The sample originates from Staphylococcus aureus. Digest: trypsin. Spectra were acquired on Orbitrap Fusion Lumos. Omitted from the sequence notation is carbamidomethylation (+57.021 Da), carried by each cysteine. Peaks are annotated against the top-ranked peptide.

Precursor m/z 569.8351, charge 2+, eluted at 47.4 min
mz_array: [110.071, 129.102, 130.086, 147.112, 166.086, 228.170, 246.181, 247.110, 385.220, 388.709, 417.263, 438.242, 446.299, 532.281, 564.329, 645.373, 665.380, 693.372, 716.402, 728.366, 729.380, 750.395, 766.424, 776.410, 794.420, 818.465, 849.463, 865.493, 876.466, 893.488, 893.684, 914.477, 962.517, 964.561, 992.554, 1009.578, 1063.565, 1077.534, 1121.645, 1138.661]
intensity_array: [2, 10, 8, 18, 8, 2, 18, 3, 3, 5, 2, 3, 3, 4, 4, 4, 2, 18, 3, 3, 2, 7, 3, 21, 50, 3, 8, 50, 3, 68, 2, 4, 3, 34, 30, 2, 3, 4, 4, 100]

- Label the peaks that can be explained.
  129.102 -> y1-H2O, 130.086 -> y1-NH3, 147.112 -> y1, 228.170 -> y2-H2O, 246.181 -> y2, 388.709 -> b6-H2O++, 417.263 -> b3, 438.242 -> b7-H2O++, 446.299 -> y4, 564.329 -> b4, 665.380 -> a5, 693.372 -> b5, 766.424 -> a6, 776.410 -> b6-H2O, 794.420 -> b6, 818.465 -> y7-NH3, 865.493 -> a7, 876.466 -> b7-NH3, 893.488 -> b7, 964.561 -> y8-H2O, 992.554 -> b8, 1138.661 -> precursor

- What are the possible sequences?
  RFLFETVVK [confident]

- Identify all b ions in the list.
  b3, b4, b5, b6, b7 and b8.

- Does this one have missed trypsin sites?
  Yes, 1: after R1.

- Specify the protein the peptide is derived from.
  Glucose-6-phosphate isomerase (pgi, P64194), residues 317 to 325.